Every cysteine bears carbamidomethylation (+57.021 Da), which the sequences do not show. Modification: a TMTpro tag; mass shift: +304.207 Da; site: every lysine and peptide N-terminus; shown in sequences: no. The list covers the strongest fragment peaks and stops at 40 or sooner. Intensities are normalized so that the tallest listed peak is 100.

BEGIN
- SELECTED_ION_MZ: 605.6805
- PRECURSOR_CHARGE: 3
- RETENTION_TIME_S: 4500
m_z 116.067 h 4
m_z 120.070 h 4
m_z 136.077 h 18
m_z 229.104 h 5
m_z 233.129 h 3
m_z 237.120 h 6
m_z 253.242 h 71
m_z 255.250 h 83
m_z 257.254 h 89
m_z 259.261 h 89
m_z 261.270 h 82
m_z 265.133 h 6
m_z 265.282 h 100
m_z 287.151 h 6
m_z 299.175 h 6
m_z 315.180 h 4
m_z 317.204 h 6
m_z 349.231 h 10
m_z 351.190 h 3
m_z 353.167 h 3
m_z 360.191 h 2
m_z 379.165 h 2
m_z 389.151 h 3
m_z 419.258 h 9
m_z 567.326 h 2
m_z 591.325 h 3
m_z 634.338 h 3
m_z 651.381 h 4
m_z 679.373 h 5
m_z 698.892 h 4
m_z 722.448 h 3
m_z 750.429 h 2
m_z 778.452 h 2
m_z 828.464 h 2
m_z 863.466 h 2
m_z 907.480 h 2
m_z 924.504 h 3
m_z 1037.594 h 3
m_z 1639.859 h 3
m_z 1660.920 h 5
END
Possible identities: {"NPYVLSDKDR": 0.90}
Modified residues: only the fixed ones
Cleavages seen: 5 of 9
Precursor neutral mass: 1814.020 Da
Residues the ladder does not order: P2-Y3, S6-D7, K8-R10
Assignments: imm Y 136.08, b1 419.26, a3 651.38, b3 679.37, y9^2 698.89, y3 722.45, y5-NH3 907.48, y5 924.50, y6 1037.59

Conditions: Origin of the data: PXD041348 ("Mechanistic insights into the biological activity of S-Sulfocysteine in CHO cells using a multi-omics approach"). The sample originates from Cricetulus griseus. Recorded for this sample: run type: fraction series; strain: CHO-K1 GS; material: cells; extract: tryptic peptides, high pH reversed-phase fraction; fraction: fraction 3. Proteolysis was carried out with trypsin. Acquired on timsTOF Pro.